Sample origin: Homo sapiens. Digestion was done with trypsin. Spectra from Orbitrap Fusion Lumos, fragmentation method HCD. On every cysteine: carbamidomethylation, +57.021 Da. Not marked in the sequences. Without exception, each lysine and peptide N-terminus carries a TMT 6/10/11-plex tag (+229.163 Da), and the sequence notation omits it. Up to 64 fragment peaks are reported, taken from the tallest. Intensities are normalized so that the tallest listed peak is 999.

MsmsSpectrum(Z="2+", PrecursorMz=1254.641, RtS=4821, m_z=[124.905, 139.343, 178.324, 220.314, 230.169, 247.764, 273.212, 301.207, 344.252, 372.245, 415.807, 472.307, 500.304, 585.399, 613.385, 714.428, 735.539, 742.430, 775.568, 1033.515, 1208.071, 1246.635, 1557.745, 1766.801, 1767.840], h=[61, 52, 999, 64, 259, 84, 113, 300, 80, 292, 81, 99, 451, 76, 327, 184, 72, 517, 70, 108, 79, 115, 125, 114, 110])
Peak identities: y9+ 1033.515, b1+ +A 301.207, b2+ +A 372.245, b3+ +Q 500.304, b4+ +L 613.385, b5+ +E 742.430, a1+ 273.212, a2+ 344.252, a3+ 472.307, intact tag 230.169
Peptide: AAQLEPITYMQGLSACEQIR
Conf.: fairly confident
Mods: only the fixed ones
Calculated monoisotopic mass: 2507.2715 Da
Cleavages seen: 6 of 19
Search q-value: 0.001
Protein's organism: Homo sapiens
Precursor neutral mass: 2507.267 Da
Order not shown by the fragments: P6-Q11, G12-R20